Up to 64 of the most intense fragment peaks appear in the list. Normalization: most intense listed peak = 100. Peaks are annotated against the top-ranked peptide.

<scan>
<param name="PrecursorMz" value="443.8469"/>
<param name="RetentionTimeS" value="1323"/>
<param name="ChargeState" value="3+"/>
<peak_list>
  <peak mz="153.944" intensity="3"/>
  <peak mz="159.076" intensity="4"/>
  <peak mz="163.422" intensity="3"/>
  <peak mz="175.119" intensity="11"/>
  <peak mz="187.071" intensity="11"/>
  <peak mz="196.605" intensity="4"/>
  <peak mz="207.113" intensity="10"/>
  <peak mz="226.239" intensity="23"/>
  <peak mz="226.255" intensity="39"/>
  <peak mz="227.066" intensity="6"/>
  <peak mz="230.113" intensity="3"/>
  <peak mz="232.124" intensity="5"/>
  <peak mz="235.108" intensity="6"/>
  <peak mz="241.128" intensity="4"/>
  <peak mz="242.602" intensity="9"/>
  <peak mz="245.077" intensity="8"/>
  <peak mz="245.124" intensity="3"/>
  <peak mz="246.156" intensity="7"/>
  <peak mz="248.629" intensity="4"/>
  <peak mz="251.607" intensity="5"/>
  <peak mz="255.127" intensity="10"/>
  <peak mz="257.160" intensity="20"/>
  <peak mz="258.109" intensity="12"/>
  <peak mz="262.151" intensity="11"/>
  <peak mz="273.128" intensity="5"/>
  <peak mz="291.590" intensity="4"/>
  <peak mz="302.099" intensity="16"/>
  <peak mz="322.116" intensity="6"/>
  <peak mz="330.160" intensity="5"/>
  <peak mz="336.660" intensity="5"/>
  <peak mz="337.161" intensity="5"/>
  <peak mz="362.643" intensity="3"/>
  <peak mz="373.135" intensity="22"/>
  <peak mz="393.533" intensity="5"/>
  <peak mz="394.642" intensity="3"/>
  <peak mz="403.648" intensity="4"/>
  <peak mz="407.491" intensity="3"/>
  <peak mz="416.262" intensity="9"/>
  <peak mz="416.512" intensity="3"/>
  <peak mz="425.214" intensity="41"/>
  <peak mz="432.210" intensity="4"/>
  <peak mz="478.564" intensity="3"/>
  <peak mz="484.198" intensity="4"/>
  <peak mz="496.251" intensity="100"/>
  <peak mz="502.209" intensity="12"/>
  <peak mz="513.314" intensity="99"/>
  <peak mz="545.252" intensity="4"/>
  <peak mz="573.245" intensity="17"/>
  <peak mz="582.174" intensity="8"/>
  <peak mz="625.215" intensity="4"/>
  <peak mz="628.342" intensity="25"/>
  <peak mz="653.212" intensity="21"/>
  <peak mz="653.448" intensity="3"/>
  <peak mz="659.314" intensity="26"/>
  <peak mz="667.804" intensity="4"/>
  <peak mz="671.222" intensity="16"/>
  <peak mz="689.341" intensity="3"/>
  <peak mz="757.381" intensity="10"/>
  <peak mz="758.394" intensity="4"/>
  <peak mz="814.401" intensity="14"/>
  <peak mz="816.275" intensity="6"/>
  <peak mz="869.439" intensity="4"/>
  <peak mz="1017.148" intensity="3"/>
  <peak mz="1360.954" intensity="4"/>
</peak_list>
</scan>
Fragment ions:
| m/z | ion |
|---|---|
| 175.119 | y(1) +R |
| 262.151 | y(2) +S |
| 425.214 | y(3) +Y |
| 496.251 | y(4) +A |
| 248.629 | y(4) 2+ |
| 659.314 | y(5) +Y |
| 330.160 | y(5) 2+ |
| 671.222 | b(5) |
| 245.124 | y(2)-NH3 |
| 502.209 | b(4)-H3PO4 |
| 582.174 | b(4)-H2O |
| 251.607 | b(4)-H3PO4 2+ |
| 291.590 | b(4)-H2O 2+ |
| 573.245 | b(5)-H3PO4 |
| 653.212 | b(5)-H2O |
| 816.275 | b(6)-H2O |
Likeliest peptide: ERS[Phospho]M[Oxidation]AYAYSR 0.99
Precursor mass error: -2.4 ppm
Share of listed intensity explained: 38%
Cleavages seen: 5 of 9
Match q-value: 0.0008
Order not fixed by the main ion series: E1-A5

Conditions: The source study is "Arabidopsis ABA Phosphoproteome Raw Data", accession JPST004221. Species sampled: Arabidopsis thaliana. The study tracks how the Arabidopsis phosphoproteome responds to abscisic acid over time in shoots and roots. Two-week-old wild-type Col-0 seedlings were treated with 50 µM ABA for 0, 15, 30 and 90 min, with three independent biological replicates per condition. Recorded for this sample: strain: Col-0; genotype: wild type; material: root; treatment: abscisic acid (ABA); dose: 50 µM; time: 0 min; extract: phosphopeptide enrichment (HAMMOC). The proteins had been digested by trypsin. The spectra come from Q Exactive, and fragmentation was by HCD.